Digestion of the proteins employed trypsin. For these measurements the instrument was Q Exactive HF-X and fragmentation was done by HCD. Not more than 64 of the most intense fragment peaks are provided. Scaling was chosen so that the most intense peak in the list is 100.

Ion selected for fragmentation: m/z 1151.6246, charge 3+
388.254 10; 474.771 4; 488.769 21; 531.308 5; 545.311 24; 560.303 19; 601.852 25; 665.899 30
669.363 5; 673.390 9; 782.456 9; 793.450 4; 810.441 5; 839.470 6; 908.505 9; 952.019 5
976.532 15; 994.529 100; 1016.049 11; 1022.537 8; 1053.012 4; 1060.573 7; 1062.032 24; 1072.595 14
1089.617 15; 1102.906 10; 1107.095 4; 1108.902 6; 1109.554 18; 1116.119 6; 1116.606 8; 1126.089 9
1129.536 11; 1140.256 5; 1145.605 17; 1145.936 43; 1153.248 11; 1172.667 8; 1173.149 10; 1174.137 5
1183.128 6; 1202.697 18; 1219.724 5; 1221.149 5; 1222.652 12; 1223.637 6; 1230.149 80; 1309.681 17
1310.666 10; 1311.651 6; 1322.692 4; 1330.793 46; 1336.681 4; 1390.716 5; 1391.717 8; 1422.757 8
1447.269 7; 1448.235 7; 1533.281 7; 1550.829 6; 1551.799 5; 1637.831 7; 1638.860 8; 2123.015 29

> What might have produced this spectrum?
1) RTSPQVLGHILKPGTTESGALSLDPSHIGDLQK 99%

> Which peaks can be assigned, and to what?
ion	m/z
y9	994.529
b24 2+	1230.149
b12	1330.793
prec-NH3 3+	1145.936
b12 2+	665.899
b11 2+	601.852
b10 2+	545.311
y21 2+	1062.032
b9 2+	488.769
y5	560.303
y10	1109.554
b11	1202.697
prec-H2O 3+	1145.605
y12	1309.681
b10	1089.617
b9	976.532
b21 2+	1072.595
y11	1222.652
b20 2+	1016.049
y3	388.254
b17 2+	908.505
b7	782.456
y6	673.390
y22 2+	1126.089
y13	1422.757
b23 2+	1172.667
y16	1637.831
b28 2+	1447.269
b30 2+	1533.281
y15	1550.829
b22 2+	1116.119
b8	839.470
b18 2+	952.019
y7	810.441
b24-H2O 2+	1221.149
b6	669.363
b27 2+	1390.716
b15 2+	793.450
b22-H2O 2+	1107.095
y21-H2O 2+	1053.012

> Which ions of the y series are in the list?
y3, y5, y6, y7, y9, y10, y11, y12, y13, y15, y16, y21 and y22.

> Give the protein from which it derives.
FMR1-interacting protein NUFIP2 (Nufip2, Q5F2E7), residues 568 to 600.

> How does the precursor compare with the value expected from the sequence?
The error is +2.8 ppm, given a calculated m/z of 1151.6214.